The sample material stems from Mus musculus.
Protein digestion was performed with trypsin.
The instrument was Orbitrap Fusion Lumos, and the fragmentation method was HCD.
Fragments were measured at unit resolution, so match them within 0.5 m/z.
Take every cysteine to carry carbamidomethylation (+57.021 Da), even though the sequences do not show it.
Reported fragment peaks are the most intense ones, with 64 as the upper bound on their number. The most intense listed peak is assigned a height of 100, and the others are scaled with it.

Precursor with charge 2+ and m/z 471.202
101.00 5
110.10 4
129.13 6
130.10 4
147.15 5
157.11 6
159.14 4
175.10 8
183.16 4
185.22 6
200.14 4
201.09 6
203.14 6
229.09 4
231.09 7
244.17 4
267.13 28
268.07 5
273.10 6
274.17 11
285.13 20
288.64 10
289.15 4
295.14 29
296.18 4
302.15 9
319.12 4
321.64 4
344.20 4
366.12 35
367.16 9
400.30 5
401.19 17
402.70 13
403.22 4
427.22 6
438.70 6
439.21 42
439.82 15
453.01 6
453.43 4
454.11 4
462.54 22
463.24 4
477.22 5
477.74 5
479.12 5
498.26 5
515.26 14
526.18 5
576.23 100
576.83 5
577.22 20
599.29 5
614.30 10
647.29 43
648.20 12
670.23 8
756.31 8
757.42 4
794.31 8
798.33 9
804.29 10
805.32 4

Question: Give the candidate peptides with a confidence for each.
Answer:
1) M[Oxidation]FAPCGSR: 99%

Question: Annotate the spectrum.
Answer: 157.11: y1-18, 175.10: y1, 244.17: y2-18, 267.13: a2, 288.64: y5^2, 295.14: b2, 302.15: y3-17, 319.12: y3, 366.12: b3, 367.16: b3+i, 463.24: b4, 479.12: y4, 576.23: y5, 647.29: y6, 648.20: y6+i, 794.31: y7

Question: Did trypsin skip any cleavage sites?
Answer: None present.

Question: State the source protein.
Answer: Inactive peptidyl-prolyl cis-trans isomerase FKBP6 (Fkbp6, Q91XW8), residues 314 to 321.